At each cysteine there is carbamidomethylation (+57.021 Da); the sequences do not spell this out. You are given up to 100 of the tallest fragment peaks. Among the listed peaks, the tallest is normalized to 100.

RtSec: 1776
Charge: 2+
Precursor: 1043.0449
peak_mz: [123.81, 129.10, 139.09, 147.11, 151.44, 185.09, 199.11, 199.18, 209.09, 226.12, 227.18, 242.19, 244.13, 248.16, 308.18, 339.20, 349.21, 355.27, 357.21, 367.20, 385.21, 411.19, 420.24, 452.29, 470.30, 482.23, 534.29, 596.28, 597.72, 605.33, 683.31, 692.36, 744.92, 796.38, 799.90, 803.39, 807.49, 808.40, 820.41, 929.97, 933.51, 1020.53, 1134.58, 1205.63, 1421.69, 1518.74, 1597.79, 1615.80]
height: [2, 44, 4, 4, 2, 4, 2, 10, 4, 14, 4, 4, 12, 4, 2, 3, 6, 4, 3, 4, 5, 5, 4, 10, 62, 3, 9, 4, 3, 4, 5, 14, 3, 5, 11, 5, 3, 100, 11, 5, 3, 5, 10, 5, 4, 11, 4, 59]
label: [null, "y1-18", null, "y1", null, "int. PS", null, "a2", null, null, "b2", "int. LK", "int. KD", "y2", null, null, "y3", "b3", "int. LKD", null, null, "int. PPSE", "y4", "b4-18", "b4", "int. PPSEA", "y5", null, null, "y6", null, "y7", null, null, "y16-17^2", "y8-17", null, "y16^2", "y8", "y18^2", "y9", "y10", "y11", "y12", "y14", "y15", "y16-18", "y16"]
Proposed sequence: ILKDPPSEANSIQSANATTK, 0.99
Chemical formula: C88H149N25O33 | Calculated monoisotopic mass: 2084.0750 Da | Precursor error: +0.1 ppm | Intensity explained: 87% | Species: Homo sapiens | Precursor neutral mass: 2084.075 Da | Order not shown by the fragments: S7-E8

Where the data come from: Sample from Homo sapiens. The fragments were produced by HCD.